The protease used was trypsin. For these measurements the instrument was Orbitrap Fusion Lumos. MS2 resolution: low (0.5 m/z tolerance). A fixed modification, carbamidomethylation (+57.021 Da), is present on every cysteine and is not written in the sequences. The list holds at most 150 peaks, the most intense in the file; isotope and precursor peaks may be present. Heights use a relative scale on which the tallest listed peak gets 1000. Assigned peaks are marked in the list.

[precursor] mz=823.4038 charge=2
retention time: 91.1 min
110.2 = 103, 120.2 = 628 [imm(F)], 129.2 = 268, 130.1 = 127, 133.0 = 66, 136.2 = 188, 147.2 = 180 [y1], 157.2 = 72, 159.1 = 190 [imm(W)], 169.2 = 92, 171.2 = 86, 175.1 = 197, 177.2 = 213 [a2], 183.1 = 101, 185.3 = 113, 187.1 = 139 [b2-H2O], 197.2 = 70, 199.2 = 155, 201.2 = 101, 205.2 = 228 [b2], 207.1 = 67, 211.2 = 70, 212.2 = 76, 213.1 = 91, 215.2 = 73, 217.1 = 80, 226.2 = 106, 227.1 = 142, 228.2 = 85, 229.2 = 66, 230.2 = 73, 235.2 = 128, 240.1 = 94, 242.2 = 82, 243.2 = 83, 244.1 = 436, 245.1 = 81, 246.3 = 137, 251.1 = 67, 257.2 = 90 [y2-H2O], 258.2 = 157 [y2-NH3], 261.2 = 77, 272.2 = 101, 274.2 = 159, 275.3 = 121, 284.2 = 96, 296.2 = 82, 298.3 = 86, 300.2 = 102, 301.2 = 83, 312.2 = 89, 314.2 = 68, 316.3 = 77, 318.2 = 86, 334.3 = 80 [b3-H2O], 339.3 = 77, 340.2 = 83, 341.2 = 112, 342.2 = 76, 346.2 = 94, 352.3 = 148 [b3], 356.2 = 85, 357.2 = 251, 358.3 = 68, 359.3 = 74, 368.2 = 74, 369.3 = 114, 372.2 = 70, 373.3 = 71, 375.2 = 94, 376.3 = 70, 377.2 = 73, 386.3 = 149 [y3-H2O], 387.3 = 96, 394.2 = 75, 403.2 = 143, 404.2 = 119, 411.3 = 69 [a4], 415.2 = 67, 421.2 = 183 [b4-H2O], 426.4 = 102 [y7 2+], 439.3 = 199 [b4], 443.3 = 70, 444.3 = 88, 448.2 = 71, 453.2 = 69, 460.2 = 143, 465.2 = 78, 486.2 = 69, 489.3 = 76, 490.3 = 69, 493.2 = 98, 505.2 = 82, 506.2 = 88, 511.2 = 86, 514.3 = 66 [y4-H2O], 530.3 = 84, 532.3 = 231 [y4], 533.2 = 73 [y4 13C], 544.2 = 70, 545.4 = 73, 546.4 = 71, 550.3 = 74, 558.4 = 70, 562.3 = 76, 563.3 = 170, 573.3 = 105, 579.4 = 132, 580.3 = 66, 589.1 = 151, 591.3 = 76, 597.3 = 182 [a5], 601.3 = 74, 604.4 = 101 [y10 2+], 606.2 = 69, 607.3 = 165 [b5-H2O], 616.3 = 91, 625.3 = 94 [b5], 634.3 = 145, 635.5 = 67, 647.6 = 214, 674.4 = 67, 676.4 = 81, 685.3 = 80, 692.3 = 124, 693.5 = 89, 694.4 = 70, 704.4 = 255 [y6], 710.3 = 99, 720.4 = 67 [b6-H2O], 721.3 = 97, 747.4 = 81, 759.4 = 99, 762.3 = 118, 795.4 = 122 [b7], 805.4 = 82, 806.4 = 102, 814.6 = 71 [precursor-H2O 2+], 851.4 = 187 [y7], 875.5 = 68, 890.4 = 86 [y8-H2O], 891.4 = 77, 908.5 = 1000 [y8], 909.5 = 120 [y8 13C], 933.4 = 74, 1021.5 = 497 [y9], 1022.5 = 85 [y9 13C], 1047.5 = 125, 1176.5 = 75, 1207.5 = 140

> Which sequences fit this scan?
GFFSWLGFGDKEQK, probability 0.99

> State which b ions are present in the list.
b2, b3, b4, b5 and b7.

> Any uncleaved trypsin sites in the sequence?
1, located after K11.

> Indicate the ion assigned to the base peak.
mz=908.5; ion=y8; description=the last 8 residues (GFGDKEQK), charge 1+

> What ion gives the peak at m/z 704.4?
At m/z 704.4 the ion is y6, which denotes the last 6 residues (GDKEQK), charge 1+.